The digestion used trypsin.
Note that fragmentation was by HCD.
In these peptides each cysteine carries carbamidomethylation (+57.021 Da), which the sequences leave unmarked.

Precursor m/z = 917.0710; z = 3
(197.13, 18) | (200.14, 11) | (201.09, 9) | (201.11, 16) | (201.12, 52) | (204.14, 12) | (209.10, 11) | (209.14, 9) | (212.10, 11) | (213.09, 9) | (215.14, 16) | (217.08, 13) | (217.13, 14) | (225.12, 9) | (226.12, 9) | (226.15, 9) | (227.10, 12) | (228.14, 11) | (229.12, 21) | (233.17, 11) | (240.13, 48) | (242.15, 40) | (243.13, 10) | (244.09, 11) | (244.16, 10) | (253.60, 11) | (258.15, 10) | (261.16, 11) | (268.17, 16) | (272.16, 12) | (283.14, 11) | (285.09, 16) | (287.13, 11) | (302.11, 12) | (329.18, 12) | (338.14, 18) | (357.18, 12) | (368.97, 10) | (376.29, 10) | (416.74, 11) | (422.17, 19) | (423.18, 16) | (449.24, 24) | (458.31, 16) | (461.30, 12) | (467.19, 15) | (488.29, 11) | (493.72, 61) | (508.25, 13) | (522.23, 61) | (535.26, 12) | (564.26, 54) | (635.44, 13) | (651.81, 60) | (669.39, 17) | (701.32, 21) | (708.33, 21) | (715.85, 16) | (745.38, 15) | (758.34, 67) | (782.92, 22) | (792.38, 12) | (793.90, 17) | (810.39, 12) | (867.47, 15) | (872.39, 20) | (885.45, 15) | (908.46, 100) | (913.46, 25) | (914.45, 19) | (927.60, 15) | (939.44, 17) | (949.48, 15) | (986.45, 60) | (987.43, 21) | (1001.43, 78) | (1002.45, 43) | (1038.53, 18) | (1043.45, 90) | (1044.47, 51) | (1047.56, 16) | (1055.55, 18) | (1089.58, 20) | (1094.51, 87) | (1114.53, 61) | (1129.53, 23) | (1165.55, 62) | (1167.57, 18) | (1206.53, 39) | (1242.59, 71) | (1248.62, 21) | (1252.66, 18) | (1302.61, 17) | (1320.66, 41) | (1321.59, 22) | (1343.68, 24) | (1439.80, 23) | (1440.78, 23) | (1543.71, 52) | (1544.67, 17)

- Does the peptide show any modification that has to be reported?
  Yes, it has cyclisation to pyroglutamate on the N-terminus.

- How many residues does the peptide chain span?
  Residues: 24.

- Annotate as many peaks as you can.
  y2 at 204.14, y5 at 449.24, y5(2+) at 225.12, y6 at 564.26, y7 at 701.32, y8 at 758.34, y10 at 986.45, y10(2+) at 493.72, y11 at 1043.45, y11(2+) at 522.23, y12 at 1206.53, b3 at 422.17, b4 at 535.26, b7 at 872.39, b8 at 1001.43, b9 at 1114.53, b10 at 1242.59, b12 at 1543.71, b16-18(2+) at 987.43, EAH internal at 338.14, PMGH internal at 423.18, EAHE internal at 467.19, HEIQ internal at 508.25

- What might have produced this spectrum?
  1. (pyro)-QYFIEAHEIQWDYGPMGHDGSTGK - confident, 99%

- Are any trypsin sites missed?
  No.